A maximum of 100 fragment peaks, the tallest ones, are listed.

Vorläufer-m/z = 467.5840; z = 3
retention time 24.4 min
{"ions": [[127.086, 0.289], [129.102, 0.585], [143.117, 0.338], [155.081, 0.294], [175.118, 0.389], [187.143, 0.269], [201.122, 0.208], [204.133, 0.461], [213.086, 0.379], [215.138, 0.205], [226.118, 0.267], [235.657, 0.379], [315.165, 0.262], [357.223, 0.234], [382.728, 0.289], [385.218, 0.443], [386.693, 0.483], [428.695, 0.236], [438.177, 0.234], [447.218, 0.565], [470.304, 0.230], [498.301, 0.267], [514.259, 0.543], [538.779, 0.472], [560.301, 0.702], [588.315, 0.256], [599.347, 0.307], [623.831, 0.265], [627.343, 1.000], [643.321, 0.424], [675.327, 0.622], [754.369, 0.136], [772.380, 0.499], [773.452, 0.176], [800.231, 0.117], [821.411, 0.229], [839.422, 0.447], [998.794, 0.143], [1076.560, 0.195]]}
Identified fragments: 175.12 -> y1; 773.45 -> y6; 1076.56 -> y9; 538.78 -> y9++; 588.32 -> y10++; 623.83 -> y11++; 155.08 -> b2; 226.12 -> b3; 127.09 -> a2
Possible peptides:
  GPAVSSEDELLKR (90%)
Mods: none | Error: -0.4 ppm | Cleavages seen: 5 of 12 | Observed mass: 1399.730 Da

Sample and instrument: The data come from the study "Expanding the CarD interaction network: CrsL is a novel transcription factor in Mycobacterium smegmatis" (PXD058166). Sample origin: Mycolicibacterium smegmatis. Conditions of this sample: material: cells; genotype: CarD-FLAG; treatment: anhydrotetracycline induction; dose: 1 ng/mL anhydrotetracycline; time: exponential phase (6 h); medium: Middlebrook 7H9 with 0.2% glycerol and 0.05% Tween 80; extract: anti-FLAG immunoprecipitation eluate. Cleavage enzyme: trypsin. Peptides were fragmented with HCD and the spectra were recorded on Orbitrap Fusion Lumos.